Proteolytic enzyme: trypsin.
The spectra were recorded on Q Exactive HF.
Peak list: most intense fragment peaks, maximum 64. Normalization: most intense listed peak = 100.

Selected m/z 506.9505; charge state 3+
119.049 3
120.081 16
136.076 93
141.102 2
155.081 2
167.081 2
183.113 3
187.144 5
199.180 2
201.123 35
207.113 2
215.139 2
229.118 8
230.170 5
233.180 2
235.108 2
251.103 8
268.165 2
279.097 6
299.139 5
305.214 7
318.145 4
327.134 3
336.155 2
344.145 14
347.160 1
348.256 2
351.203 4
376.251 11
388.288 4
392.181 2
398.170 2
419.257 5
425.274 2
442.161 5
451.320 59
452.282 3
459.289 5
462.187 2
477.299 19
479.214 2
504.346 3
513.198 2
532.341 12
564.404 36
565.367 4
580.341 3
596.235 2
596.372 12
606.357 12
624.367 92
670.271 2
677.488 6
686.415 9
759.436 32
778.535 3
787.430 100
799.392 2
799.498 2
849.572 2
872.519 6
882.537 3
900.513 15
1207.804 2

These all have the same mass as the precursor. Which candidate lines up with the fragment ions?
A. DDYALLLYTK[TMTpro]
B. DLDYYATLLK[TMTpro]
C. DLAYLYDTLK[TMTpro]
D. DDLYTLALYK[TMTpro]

Final answer: B, DLDYYATLLK[TMTpro]. b and y ions matched: 1 for A, 8 for B, 3 for C and 2 for D.

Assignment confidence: almost certain
What each peak is: [(136.076, "imm. Y"), (451.320, "y(1)"), (564.404, "y(2)"), (201.123, "a(2)"), (344.145, "b(3)"), (229.118, "b(2)"), (305.214, "cleaved tag"), (677.488, "y(3)"), (442.161, "int(DYY)"), (318.145, "int(YAT-H2O)"), (778.535, "y(4)"), (670.271, "b(5)"), (513.198, "int(DYYA)"), (392.181, "int(LDY)"), (336.155, "int(YAT)"), (398.170, "int(YYA)"), (849.572, "y(5)")]